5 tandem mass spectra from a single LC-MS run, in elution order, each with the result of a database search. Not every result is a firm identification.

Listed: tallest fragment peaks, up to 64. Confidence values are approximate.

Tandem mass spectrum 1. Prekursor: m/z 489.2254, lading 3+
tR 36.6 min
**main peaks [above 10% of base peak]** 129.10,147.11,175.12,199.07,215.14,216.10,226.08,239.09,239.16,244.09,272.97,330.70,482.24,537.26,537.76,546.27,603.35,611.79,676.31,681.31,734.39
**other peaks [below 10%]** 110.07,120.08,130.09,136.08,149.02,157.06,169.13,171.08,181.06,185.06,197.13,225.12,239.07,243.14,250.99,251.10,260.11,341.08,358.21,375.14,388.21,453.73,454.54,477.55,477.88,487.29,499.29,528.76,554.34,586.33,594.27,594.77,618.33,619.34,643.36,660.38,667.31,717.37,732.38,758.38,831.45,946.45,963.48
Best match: NEMQGMDSELRR
Confidence in the match: 0.99
Other candidates: none
Elemental formula: C56H96N20O22S2 | Neutral mass: 1464.654 Da
Assignments: 175.12 = y1, 215.14 = int(EL-CO), 216.10 = a2, 225.12 = int(EL-H2O), 226.08 = b2-H2O, 243.14 = int(EL), 244.09 = b2, 260.11 = int(MQ), 330.70 = y5++, 375.14 = b3, 388.21 = y6++, 453.73 = y7++, 482.24 = y8++, 537.26 = y9-H2O++, 537.76 = y9-NH3++, 546.27 = y9++, 611.79 = y10++, 643.36 = y5-NH3, 660.38 = y5, 667.31 = y11-H2O++, 676.31 = y11++, 758.38 = y6-NH3, 946.45 = y8-NH3, 963.48 = y8

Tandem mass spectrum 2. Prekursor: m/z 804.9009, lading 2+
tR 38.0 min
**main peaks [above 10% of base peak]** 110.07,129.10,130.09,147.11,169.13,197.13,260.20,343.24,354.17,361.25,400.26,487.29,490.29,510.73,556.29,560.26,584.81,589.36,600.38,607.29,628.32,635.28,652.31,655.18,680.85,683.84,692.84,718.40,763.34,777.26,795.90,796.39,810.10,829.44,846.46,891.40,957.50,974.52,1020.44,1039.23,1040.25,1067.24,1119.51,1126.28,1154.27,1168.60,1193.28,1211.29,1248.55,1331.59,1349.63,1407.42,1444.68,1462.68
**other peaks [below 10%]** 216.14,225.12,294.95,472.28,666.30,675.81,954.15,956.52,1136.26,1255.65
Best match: [Gln->pyro-Glu]-QIESGHQQEVETLK
Confidence in the match: 0.99
Other candidates: none
Elemental formula: C68H109N19O26 | Neutral mass: 1607.787 Da
Assignments: 110.07 = imm H, 129.10 = y1-H2O, 130.09 = y1-NH3, 147.11 = y1, 197.13 = a2, 225.12 = b2, 260.20 = y2, 343.24 = y3-H2O, 354.17 = b3, 361.25 = y3, 472.28 = y4-H2O, 490.29 = y4, 510.73 = b9++, 556.29 = y9++, 560.26 = b10++, 584.81 = y10++, 589.36 = y5, 607.29 = a6, 628.32 = y11++, 635.28 = b6, 666.30 = b12-H2O++, 683.84 = y12-H2O++, 692.84 = y12++, 718.40 = y6, 763.34 = b7, 795.90 = precursor-H2O++, 796.39 = precursor-NH3++, 829.44 = y7-NH3, 846.46 = y7, 891.40 = b8, 956.52 = y8-H2O, 957.50 = y8-NH3, 974.52 = y8, 1020.44 = b9, 1119.51 = b10, 1168.60 = y10, 1248.55 = b11, 1255.65 = y11, 1331.59 = b12-H2O, 1444.68 = b13-H2O, 1462.68 = b13

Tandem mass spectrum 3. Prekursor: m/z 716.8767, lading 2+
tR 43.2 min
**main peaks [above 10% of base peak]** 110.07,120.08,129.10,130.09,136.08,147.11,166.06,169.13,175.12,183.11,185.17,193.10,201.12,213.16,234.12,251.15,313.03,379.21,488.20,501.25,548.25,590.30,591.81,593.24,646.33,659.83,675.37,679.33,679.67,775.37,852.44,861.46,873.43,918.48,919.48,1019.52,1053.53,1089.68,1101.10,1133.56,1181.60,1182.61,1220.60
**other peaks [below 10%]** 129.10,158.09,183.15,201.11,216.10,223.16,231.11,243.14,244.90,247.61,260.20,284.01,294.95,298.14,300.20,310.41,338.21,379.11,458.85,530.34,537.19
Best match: VLSNTGWGQTQ[Deamidated]IK
Confidence in the match: 0.60
Other candidates: VLSNTGWGQ[Deamidated]TQIK, 0.40
Positional isomers that this scan does not fully resolve.
Neutral mass: 1431.739 Da
Assignments for the leading candidate: 129.10 = y1-H2O, 130.09 = y1-NH3, 147.11 = y1, 185.17 = a2, 213.16 = b2, 260.20 = y2, 300.20 = b3, 501.25 = y9-H2O++, 675.37 = y6, 861.46 = y7, 918.48 = y8, 919.48 = y8 M+1, 1019.52 = y9, 1133.56 = y10, 1220.60 = y11

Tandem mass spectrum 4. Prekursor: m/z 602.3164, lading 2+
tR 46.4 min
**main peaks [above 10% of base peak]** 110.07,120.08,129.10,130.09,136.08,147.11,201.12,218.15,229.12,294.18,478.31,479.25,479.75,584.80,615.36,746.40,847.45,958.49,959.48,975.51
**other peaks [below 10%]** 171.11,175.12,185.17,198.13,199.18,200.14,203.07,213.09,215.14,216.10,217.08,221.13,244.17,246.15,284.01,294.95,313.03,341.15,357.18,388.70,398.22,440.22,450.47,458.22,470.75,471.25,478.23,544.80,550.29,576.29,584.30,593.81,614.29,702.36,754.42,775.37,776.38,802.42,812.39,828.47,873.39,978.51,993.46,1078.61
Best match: DLQTMHFLAK
Confidence in the match: 0.99
Other candidates: none
Elemental formula: C54H86N14O15S | Neutral mass: 1202.618 Da
Assignments: 110.07 = imm H, 120.08 = imm F, 129.10 = y1-H2O, 130.09 = y1-NH3, 147.11 = y1, 200.14 = y2-H2O, 201.12 = a2, 218.15 = y2, 229.12 = b2, 357.18 = b3, 398.22 = int(HFL), 440.22 = b4-H2O, 458.22 = b4, 478.31 = y4, 479.25 = y8-H2O++, 479.75 = y8-NH3++, 544.80 = y9++, 615.36 = y5, 746.40 = y6, 847.45 = y7, 873.39 = b7, 958.49 = y8-NH3, 975.51 = y8

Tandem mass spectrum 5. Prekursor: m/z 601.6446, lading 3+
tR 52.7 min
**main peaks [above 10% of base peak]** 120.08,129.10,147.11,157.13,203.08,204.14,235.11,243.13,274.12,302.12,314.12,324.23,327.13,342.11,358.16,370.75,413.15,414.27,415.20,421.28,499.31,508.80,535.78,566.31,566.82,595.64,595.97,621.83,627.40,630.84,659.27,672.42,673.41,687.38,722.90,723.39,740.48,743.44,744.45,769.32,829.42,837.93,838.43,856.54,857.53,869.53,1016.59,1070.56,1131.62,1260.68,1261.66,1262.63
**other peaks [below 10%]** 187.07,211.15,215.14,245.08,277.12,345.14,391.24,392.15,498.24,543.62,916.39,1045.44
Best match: [Carbamyl]-Q[Deamidated]WALEDFEIGRPLGK
Confidence in the match: 0.98
Other candidates: none
Elemental formula: C82H123N21O25 | Neutral mass: 1801.912 Da
Assignments: 120.08 = imm F, 129.10 = y1-H2O, 147.11 = y1, 204.14 = y2, 211.15 = int(PL), 215.14 = int(LE-CO), 243.13 = int(LE), 245.08 = int(ED), 277.12 = int(FE), 342.11 = b2-NH3, 358.16 = int(LED), 370.75 = y7++, 392.15 = int(EDF), 413.15 = b3-NH3, 414.27 = y4, 508.80 = y9++, 566.31 = y10++, 566.82 = y10++ M+1, 595.64 = precursor-H2O+++, 595.97 = precursor-NH3+++, 621.83 = y11-H2O++, 627.40 = y6, 630.84 = y11++, 687.38 = y12++, 722.90 = y13++, 740.48 = y7, 769.32 = b6-H2O, 869.53 = y8, 916.39 = b7-H2O, 1016.59 = y9, 1045.44 = b8-H2O, 1131.62 = y10, 1260.68 = y11

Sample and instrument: Taxon: Homo sapiens. Protein digestion was performed with trypsin. Note that fragmentation was by HCD.